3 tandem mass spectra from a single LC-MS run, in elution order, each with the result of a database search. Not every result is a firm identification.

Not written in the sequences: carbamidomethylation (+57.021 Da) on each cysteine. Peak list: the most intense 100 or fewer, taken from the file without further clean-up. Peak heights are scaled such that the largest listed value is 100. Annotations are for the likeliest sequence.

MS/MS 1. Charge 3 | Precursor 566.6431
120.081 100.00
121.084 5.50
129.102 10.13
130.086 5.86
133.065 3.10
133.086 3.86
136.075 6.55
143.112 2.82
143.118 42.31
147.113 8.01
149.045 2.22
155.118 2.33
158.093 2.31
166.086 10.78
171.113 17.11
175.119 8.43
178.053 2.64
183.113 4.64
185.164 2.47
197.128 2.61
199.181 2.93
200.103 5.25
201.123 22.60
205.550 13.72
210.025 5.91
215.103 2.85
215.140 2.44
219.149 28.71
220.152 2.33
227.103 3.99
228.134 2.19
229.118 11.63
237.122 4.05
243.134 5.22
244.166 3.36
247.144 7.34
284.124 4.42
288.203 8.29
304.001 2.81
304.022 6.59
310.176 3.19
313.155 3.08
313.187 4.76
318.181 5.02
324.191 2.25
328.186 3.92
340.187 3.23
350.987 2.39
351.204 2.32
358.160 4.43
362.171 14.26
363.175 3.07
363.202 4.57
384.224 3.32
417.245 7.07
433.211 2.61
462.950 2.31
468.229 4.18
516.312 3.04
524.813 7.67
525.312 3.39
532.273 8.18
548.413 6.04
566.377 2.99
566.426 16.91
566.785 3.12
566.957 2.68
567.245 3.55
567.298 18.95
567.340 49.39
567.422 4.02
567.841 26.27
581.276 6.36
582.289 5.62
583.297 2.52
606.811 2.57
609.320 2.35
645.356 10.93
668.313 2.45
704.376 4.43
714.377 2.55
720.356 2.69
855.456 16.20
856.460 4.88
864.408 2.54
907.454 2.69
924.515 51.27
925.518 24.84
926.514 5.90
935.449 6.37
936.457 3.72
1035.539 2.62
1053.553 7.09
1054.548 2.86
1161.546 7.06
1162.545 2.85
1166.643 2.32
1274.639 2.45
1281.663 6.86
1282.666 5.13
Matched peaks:
y1 175.119
y2 288.203
y8 924.515
b2 171.113
b3 318.181
b4 417.245
b5 532.273
b6 645.356
b10 1053.553
b11 1166.643
b12 1281.663
y1-NH3 158.093
b10-H2O 1035.539
a2 143.118
T(-h2o)V-CO internal 155.118
T(-h2o)V internal 183.113
DL-CO internal 201.123
VD internal 215.103
LE-CO internal 215.140
VF-CO internal 219.149
EP internal 227.103
DL internal 229.118
LE internal 243.134
VF internal 247.144
VDL internal 328.186
LEP internal 340.187
DLE internal 358.160
FVD internal 362.171
F immonium 120.081
F immonium iso1 121.084
VF-CO internal iso1 220.152
FVD internal iso1 363.175
y8 iso1 925.518
y8 iso2 926.514
b10 iso1 1054.548
b12 iso1 1282.666
Assignment: AVFVDLEPT(-h2o)VIDEIR
Confidence: likely
Other contenders: AVFVDLEPTVID(-h2o)EIR, long shot
Localization is not certain.
From protein: Tubulin alpha-4A chain (TUBA4A, P68366)

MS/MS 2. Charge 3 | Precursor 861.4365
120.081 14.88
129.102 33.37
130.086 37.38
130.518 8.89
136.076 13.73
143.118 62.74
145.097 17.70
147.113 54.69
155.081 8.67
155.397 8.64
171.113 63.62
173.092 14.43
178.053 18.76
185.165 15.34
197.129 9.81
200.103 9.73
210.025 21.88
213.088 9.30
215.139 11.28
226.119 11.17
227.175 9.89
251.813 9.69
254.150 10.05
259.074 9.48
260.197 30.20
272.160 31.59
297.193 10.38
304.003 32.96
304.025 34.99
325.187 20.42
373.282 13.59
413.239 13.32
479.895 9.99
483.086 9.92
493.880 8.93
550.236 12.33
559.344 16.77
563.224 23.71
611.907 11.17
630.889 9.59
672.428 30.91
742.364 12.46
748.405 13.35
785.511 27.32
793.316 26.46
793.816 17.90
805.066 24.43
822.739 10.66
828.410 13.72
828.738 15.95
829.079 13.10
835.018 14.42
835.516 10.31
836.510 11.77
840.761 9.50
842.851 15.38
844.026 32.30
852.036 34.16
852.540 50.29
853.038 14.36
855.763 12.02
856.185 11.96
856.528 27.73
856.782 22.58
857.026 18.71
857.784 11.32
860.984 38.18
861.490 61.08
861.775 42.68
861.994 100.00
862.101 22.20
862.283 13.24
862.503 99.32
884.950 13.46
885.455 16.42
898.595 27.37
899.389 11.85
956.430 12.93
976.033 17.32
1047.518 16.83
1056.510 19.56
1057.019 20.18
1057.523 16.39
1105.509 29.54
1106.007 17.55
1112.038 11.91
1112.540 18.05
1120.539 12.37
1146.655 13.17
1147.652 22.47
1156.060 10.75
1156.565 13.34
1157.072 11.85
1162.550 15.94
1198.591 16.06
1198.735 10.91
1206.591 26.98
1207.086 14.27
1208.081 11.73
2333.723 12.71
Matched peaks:
y1 147.113
y2 260.197
y3 373.282
y5 559.344
y6 672.428
y7 785.511
y8 898.595
y11 1198.735
y17 2+ 884.950
y20 2+ 1056.510
y21 2+ 1120.539
y22 2+ 1156.060
y23 2+ 1206.591
y24 3+ 828.410
b2 171.113
b3 272.160
y1-H2O 129.102
y1-NH3 130.086
y20-H2O 2+ 1047.518
y21-NH3 2+ 1112.038
b3-H2O 254.150
b4-H2O 325.187
a2 143.118
parent-NH3 3+ 855.763
IIGE internal 413.239
y24 3+ iso1 828.738
y24 3+ iso2 829.079
y17 2+ iso1 885.455
y20 2+ iso1 1057.019
y20 2+ iso2 1057.523
y21-NH3 2+ iso1 1112.540
y22 2+ iso1 1156.565
y22 2+ iso2 1157.072
y23 2+ iso1 1207.086
Assignment: VATAQDDITGDGTTSNVLIIGELLK plus a calcium ion in place of two protons (+37.947 Da), site not determined
Confidence: very likely
Other contenders: none close
From protein: T-complex protein 1 subunit zeta (CCT6A, P40227)

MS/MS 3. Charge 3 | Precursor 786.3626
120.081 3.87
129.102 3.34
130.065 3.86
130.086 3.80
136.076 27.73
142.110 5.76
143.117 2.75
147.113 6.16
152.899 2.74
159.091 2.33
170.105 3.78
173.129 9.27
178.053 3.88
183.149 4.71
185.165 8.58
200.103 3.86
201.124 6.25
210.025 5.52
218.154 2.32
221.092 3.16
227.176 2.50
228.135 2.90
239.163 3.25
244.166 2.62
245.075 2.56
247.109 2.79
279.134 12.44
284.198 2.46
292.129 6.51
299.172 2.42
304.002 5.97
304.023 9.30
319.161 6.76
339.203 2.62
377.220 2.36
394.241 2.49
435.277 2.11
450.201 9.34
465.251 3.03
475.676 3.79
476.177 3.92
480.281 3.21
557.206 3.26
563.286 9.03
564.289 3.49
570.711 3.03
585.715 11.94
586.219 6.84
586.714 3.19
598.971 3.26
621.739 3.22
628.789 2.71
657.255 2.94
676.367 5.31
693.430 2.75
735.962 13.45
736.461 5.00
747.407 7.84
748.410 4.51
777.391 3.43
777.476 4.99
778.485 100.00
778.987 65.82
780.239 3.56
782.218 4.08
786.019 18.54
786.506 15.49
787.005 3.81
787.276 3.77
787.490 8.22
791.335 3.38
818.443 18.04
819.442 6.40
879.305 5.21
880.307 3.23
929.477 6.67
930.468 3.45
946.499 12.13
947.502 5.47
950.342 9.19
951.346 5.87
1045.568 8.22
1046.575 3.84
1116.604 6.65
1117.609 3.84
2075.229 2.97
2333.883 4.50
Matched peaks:
y1 147.113
y3 319.161
y4 450.201
y5 563.286
y6 676.367
y7 747.407
y8 818.443
y9 946.499
y10 1045.568
y11 1116.604
b2 201.124
b7 780.239
b8 879.305
b9 950.342
y1-H2O 129.102
y1-NH3 130.086
y9-NH3 929.477
a2 173.129
GAA internal 200.103
AYG internal 292.129
AVQ internal 299.172
Y immonium 136.076
y5 iso1 564.289
y7 iso1 748.410
y8 iso1 819.442
b8 iso1 880.307
y9 iso1 947.502
b9 iso1 951.346
y10 iso1 1046.575
y11 iso1 1117.609
Assignment: SINPDEAVAYGAAVQAAILMGDK + an iron(III) ion in place of three protons (+52.911 Da) (site open)
Confidence: very likely
Other contenders: none close

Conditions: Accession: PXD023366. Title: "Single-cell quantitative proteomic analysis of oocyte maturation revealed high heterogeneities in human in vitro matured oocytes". The material is from Homo sapiens. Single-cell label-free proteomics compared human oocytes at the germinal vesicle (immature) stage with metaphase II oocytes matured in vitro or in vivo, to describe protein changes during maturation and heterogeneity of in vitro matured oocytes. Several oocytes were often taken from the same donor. Single oocytes lysed in RapiGest, reduced with DTT, alkylated with iodoacetamide, digested with trypsin, desalted on StageTips; label-free LC-MS/MS on a Q Exactive HF. The sample: material: oocyte (single cell); time: metaphase II; treatment: in vitro maturation. The protein sample was treated with trypsin for digestion. Recorded with HCD fragmentation (instrument: Q Exactive HF).